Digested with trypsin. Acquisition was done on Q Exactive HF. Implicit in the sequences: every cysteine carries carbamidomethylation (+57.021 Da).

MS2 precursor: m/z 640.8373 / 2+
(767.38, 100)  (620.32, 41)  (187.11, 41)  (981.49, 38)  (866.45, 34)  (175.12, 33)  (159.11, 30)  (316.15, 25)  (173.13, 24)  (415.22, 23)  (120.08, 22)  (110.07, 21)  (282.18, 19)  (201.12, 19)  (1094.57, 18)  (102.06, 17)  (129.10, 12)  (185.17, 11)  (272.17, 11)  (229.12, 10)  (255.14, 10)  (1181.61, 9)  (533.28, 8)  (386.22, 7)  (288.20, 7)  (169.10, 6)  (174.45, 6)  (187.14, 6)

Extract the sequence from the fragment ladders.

With m/z 640.8373 and charge 2+, the precursor has a neutral mass of 1279.660 Da.

y series, reading in from the C-terminus, initial value water plus a proton (19.018):
y1 175.12: +156.10 = R
y2 272.17: +97.05 = P
y3 386.22: +114.05 = N
y4 533.28: +147.06 = F
y5 620.32: +87.04 = S
y6 767.38: +147.06 = F
y7 866.45: +99.07 = V
y8 981.49: +115.04 = D
y9 1094.57: +113.08 = L/I
y10 1181.61: +87.04 = S
Spacing between the final y ion and MH+: 99.06 = V

b series, read from the N-terminus, starting from a proton (1.007):
b2 187.11: +186.10 = a gap that may be S + V (this step gives no order)
b4 415.22: +228.11 = a gap that may be D + L/I, or E + V, or M + P (this step gives no order)

Assigned peptide VSLDVFSFNPR, theoretical mass 1279.656 Da. The mass differences alone cannot distinguish L from I.

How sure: firm
Explained peaks: Imm-F (120.08), a2 (159.11), b2-H2O (169.10), int(SL-CO) (173.13), y1 (175.12), b2 (187.11), int(SL) (201.12), int(LD) (229.12), y2-NH3 (255.14), y2 (272.17), b3-H2O (282.18), int(SLD) (316.15), y3 (386.22), b4 (415.22), y4 (533.28), y5 (620.32), y6 (767.38), y7 (866.45), y8 (981.49), y9 (1094.57), y10 (1181.61)